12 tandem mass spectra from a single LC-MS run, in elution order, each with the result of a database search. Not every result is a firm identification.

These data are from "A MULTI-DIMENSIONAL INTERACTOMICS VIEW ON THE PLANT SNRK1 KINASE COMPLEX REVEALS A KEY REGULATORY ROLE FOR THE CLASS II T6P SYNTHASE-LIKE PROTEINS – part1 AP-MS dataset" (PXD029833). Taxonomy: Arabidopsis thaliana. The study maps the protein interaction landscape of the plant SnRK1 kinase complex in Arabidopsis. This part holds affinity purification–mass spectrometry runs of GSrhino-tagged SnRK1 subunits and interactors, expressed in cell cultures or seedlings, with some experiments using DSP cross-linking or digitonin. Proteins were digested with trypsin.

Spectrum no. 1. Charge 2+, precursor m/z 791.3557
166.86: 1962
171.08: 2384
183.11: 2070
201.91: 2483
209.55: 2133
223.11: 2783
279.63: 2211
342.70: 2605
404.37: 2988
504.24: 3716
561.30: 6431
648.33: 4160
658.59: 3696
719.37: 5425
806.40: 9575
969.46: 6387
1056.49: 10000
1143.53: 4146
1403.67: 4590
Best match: YSTSSSYSASPSTTR 99%
Modified residues: none; Calculated monoisotopic mass: 1580.6954 Da
Assigned peaks:
m/z 223.11: a2
m/z 561.30: y5
m/z 648.33: y6
m/z 719.37: y7
m/z 806.40: y8
m/z 969.46: y9
m/z 1056.49: y10
m/z 1143.53: y11

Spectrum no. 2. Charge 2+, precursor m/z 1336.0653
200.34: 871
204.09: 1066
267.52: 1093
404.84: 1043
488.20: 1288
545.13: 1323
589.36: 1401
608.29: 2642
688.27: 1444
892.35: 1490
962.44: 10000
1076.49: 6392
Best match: MTDAEASANGSGESSTVNPQEGTSSEK 60%
Assigned peaks:
m/z 608.29: y6
m/z 688.27: b7-18
m/z 962.44: y9
m/z 1076.49: y10

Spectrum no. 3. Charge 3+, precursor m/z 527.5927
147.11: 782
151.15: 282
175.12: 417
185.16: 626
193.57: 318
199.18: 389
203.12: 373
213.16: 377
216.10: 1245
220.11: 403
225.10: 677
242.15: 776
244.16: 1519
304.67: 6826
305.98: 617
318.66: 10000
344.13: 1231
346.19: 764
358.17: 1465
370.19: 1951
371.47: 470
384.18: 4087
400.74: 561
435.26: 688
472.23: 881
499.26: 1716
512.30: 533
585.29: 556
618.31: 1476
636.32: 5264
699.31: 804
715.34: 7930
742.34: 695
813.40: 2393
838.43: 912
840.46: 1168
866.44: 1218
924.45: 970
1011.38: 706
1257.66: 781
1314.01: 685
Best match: VRDAGHMVPMDQPK 90%
Modified residues: none; Calculated monoisotopic mass: 1579.7599 Da
Assigned peaks:
m/z 147.11: y1
m/z 244.16: y2
m/z 318.66: b6^2
m/z 344.13: internal PMD
m/z 358.17: y6^2
m/z 384.18: b7^2
m/z 499.26: b5
m/z 618.31: b6-18
m/z 636.32: b6
m/z 715.34: y6
m/z 838.43: a8
m/z 866.44: b8

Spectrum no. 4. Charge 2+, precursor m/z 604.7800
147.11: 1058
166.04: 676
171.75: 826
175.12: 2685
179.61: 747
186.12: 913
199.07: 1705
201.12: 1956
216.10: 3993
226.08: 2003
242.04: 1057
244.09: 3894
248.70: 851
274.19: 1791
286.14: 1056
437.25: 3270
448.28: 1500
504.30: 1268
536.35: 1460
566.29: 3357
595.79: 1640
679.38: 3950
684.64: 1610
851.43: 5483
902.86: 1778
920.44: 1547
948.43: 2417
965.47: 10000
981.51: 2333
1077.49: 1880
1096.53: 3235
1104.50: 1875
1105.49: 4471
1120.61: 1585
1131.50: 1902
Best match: NENGDIEYVR 99%
Modified residues: none; Calculated monoisotopic mass: 1207.5469 Da
Assigned peaks:
m/z 175.12: y1
m/z 216.10: a2
m/z 226.08: b2-18
m/z 244.09: b2
m/z 274.19: y2
m/z 286.14: internal GDI
m/z 437.25: y3
m/z 566.29: y4
m/z 679.38: y5
m/z 851.43: y7
m/z 948.43: y8-17
m/z 965.47: y8
m/z 1077.49: y9-17

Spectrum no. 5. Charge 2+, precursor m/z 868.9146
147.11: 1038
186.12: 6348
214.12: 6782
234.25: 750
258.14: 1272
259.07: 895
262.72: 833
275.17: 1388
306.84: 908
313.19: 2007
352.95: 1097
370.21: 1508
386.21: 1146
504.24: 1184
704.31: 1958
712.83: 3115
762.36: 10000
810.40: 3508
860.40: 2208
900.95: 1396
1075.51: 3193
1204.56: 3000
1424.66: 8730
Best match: NVVGYEHQGFTTEQK 99%
Modified residues: none; Calculated monoisotopic mass: 1735.8166 Da
Assigned peaks:
m/z 147.11: y1
m/z 186.12: a2
m/z 214.12: b2
m/z 258.14: y2-17
m/z 275.17: y2
m/z 313.19: b3
m/z 370.21: b4
m/z 386.21: y3-18
m/z 704.31: y12-17^2
m/z 712.83: y12^2
m/z 762.36: y13^2
m/z 810.40: y7
m/z 860.40: prec-17^2
m/z 1075.51: y9
m/z 1204.56: y10
m/z 1424.66: y12

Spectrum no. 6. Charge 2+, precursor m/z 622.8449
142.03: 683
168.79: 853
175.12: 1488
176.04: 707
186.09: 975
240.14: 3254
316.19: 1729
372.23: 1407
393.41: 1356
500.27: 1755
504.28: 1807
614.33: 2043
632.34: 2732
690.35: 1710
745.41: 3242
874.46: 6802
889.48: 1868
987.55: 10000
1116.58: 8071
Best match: KEIELQVTER 99%
Modified residues: none; Calculated monoisotopic mass: 1243.6772 Da
Assigned peaks:
m/z 175.12: y1
m/z 240.14: b2-18
m/z 500.27: b4
m/z 504.28: y4
m/z 614.33: prec-17^2
m/z 632.34: y5
m/z 745.41: y6
m/z 874.46: y7
m/z 987.55: y8
m/z 1116.58: y9

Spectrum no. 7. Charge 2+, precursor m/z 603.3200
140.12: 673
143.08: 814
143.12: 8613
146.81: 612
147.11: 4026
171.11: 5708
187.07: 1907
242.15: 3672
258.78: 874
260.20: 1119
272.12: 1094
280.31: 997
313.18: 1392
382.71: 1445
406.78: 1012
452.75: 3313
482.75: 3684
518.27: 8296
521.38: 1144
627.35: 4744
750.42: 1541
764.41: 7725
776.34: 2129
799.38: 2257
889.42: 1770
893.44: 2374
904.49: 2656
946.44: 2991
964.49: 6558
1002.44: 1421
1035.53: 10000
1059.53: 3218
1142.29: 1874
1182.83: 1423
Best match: none found

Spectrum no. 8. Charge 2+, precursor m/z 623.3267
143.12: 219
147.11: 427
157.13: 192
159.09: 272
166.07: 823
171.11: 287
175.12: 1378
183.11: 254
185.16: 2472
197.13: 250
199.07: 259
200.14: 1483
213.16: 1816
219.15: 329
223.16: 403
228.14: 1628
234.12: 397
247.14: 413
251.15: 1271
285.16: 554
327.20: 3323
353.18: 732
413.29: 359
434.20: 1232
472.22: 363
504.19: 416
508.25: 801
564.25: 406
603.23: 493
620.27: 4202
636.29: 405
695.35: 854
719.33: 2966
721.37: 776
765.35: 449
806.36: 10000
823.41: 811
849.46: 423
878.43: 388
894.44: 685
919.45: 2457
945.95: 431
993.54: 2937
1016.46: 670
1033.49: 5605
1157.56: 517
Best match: VININQHDHR 90%
Modified residues: none; Calculated monoisotopic mass: 1244.6374 Da
Assigned peaks:
m/z 175.12: y1
m/z 185.16: a2
m/z 200.14: internal IN-28
m/z 213.16: b2
m/z 228.14: internal IN
m/z 327.20: b3
m/z 806.36: y6
m/z 919.45: y7
m/z 1016.46: y8-17
m/z 1033.49: y8

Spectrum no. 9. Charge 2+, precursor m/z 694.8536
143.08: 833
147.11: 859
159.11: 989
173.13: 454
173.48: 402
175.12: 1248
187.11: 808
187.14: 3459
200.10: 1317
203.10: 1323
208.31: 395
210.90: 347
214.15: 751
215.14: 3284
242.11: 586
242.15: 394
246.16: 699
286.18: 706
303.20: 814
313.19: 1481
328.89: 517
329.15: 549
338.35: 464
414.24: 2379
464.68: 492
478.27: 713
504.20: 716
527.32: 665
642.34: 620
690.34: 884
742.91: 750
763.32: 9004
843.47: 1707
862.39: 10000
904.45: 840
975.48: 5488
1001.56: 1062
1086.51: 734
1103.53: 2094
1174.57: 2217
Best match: TLAQIVGSEDEAR 99%
Modified residues: none; Calculated monoisotopic mass: 1387.6943 Da
Assigned peaks:
m/z 175.12: y1
m/z 187.14: a2
m/z 200.10: internal AQ
m/z 214.15: internal QI-28
m/z 215.14: b2
m/z 242.15: internal QI
m/z 246.16: y2
m/z 286.18: b3
m/z 313.19: internal LAQ
m/z 414.24: b4
m/z 527.32: b5
m/z 763.32: y7
m/z 862.39: y8
m/z 975.48: y9
m/z 1086.51: y10-17
m/z 1103.53: y10
m/z 1174.57: y11

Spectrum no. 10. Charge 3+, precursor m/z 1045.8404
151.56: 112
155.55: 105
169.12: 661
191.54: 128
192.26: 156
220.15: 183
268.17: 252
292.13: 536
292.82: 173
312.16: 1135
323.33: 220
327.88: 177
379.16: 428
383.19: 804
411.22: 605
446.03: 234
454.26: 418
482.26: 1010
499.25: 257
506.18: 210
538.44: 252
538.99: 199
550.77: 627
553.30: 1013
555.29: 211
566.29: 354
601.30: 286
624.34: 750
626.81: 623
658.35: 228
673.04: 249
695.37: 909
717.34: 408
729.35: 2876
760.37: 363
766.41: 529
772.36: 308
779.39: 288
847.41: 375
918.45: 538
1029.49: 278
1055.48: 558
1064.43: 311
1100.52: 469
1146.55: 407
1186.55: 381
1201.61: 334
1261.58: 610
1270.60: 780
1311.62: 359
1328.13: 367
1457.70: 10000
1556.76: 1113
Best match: APVDVAAAAGNYTSYQVPVDVEASGHYQQK 99%
Modified residues: none; Calculated monoisotopic mass: 3134.4945 Da
Assigned peaks:
m/z 268.17: b3
m/z 292.13: internal YQ
m/z 312.16: internal PVD
m/z 379.16: internal NYT
m/z 383.19: b4
m/z 411.22: internal PVDV
m/z 454.26: a5
m/z 482.26: b5
m/z 553.30: b6
m/z 566.29: y4
m/z 624.34: b7
m/z 695.37: b8
m/z 729.35: y13^2
m/z 760.37: y6
m/z 766.41: b9
m/z 847.41: y7
m/z 918.45: y8
m/z 1029.49: y9-18
m/z 1100.52: b12
m/z 1146.55: y10
m/z 1261.58: y11
m/z 1270.60: b14-18
m/z 1457.70: y13
m/z 1556.76: y14

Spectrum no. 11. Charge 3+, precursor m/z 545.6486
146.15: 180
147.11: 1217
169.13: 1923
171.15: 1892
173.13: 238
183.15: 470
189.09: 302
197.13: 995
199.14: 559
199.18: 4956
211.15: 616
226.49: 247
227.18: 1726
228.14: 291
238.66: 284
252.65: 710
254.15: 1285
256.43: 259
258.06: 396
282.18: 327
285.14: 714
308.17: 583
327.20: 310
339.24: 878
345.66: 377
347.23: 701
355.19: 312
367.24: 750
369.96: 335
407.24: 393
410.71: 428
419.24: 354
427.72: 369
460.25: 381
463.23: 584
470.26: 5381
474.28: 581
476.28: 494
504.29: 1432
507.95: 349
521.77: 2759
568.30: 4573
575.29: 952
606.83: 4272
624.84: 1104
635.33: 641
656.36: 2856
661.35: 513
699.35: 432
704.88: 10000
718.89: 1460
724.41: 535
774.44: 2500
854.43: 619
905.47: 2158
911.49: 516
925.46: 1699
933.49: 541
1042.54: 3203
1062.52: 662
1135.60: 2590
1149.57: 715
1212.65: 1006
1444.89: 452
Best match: ILPVGIHMGQIESIK 99%
Modified residues: none; Calculated monoisotopic mass: 1633.9225 Da
Assigned peaks:
m/z 147.11: y1
m/z 169.13: internal PV-28
m/z 183.15: internal LP-28
m/z 197.13: internal PV
m/z 199.18: a2
m/z 211.15: internal LP
m/z 227.18: b2
m/z 254.15: internal PVG
m/z 308.17: internal GIH
m/z 347.23: y3
m/z 367.24: internal LPVG
m/z 407.24: internal VGIH
m/z 470.26: y13^3
m/z 504.29: internal PVGIH
m/z 507.95: y14^3
m/z 521.77: y9^2
m/z 606.83: y11^2
m/z 635.33: internal PVGIHM
m/z 656.36: y12^2
m/z 704.88: y13^2
m/z 774.44: y7
m/z 1042.54: y9
m/z 1212.65: y11

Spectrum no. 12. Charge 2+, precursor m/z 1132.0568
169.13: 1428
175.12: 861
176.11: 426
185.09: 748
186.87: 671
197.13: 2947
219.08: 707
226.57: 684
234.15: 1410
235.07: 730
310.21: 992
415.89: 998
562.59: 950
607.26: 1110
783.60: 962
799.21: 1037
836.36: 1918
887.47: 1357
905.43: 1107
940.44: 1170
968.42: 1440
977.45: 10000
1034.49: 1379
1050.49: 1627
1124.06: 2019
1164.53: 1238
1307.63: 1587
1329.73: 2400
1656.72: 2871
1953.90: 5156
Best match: VPLPSLEEAYNTLTQDEESK 90%
Modified residues: none; Calculated monoisotopic mass: 2262.0903 Da
Assigned peaks:
m/z 169.13: a2
m/z 185.09: internal PS
m/z 197.13: b2
m/z 234.15: y2
m/z 310.21: b3
m/z 607.26: y5
m/z 836.36: y7
m/z 977.45: y17^2
m/z 1050.49: y9
m/z 1164.53: y10
m/z 1656.72: y14
m/z 1953.90: y17